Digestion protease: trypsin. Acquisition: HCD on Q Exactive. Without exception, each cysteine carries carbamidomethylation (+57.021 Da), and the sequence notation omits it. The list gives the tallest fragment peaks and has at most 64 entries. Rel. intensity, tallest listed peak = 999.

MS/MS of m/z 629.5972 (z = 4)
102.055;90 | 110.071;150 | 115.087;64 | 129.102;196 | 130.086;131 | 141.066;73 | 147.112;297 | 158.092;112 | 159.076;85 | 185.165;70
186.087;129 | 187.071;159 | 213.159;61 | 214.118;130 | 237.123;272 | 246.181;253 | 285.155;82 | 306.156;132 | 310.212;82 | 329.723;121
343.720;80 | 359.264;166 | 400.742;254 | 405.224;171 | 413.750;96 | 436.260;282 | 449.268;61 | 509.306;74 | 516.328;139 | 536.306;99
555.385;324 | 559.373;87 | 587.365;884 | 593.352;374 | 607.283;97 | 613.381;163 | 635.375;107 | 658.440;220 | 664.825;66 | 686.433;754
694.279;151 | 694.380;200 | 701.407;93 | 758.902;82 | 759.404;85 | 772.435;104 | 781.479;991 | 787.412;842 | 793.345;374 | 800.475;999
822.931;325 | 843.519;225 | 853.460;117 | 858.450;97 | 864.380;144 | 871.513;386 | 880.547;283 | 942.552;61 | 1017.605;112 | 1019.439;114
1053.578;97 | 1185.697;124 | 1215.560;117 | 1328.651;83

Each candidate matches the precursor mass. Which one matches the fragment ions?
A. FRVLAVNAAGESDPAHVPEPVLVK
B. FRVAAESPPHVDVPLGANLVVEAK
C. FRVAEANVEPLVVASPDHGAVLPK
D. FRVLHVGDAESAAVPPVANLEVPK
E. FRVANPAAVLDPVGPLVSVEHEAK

A, peptide FRVLAVNAAGESDPAHVPEPVLVK.

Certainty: 99%
Explained peaks:
* 147.11 = y1
* 246.18 = y2
* 359.26 = y3
* 555.39 = y5
* 781.48 = y7
* 880.55 = y8
* 1017.61 = y9
* 509.31 = y9++
* 1185.70 = y11
* 593.35 = y11++
* 694.38 = y13++
* 758.90 = y14++
* 787.41 = y15++
* 822.93 = y16++
* 858.45 = y17++
* 516.33 = b4
* 587.37 = b5
* 686.43 = b6
* 343.72 = b6++
* 800.48 = b7
* 400.74 = b7++
* 871.51 = b8
* 436.26 = b8++
* 942.55 = b9
* 129.10 = y1-H2O
* 130.09 = y1-NH3
* 559.37 = a5
* 658.44 = a6
* 843.52 = a8
* 158.09 = internal NA-CO
* 159.08 = internal GE-CO
* 185.17 = internal VL-CO
* 186.09 = internal NA
* 187.07 = internal GE
* 213.16 = internal VL
* 214.12 = internal VN
* 285.16 = internal AVN
* 306.16 = internal PAH
* 310.21 = internal PVL
* 405.22 = internal PAHV
* 536.31 = internal PEPVL
* 635.38 = internal PEPVLV
* 102.06 = imm(E)
* 110.07 = imm(H)
* 759.40 = y14++ 13C